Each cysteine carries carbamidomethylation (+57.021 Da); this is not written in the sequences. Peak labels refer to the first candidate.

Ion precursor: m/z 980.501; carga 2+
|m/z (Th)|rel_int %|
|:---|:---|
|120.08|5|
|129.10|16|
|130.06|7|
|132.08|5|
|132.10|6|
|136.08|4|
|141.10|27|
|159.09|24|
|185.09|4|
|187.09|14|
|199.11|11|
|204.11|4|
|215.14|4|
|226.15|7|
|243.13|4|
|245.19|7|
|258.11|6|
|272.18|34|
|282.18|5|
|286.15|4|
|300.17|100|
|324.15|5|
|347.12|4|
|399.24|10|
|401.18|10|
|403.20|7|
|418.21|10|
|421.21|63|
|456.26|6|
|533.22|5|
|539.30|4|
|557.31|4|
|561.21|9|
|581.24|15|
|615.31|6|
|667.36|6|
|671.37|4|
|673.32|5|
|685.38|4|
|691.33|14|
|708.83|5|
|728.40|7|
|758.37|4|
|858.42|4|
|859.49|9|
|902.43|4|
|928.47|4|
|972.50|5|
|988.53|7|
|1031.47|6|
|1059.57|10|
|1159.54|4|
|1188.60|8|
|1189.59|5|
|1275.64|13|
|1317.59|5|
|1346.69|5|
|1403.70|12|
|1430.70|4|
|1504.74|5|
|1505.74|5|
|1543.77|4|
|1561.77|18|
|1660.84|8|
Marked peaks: y1 = 132.10 | y2 = 245.19 | y8 = 859.49 | y9 = 988.53 | y10 = 1059.57 | y11 = 1188.60 | y12 = 1275.64 | y13 = 1346.69 | y14 = 1403.70 | y15 = 1504.74 | y16 = 1561.77 | y17 = 1660.84 | b2 = 300.17 | b3 = 399.24 | b4 = 456.26 | b5 = 557.31 | b7 = 685.38 | b12^2+ = 615.31 | b17^2+ = 858.42 | y16-18 = 1543.77 | b5-18 = 539.30 | b7-18 = 667.36 | a2 = 272.18 | int. EL-28 = 215.14 | int. EL = 243.13 | int. QE = 258.11 | int. WV = 286.15 | imm(W) = 159.09 | y15 isotope = 1505.74
Peptide matches:
  LWVGTGASEAEKTGAQELL | 99%
Calculated mass: 1958.9949 Da
Explained intensity: 52%
Organism: Homo sapiens
Observed mass: 1958.987 Da
Order not fixed by the main ion series: L1-W2, T13-E17

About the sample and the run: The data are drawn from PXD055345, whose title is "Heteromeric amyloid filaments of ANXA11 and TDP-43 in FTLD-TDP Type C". Taxon: Homo sapiens. Conditions of this sample: material: prefrontal cortex, sarkosyl-insoluble filament extract; clinical group: FTLD-TDP type C; extract: sarkosyl-insoluble, chymotrypsin digest; fraction: 4. Protein digestion was performed with chymotrypsin. Instrument and fragmentation method: Q Exactive Plus, HCD.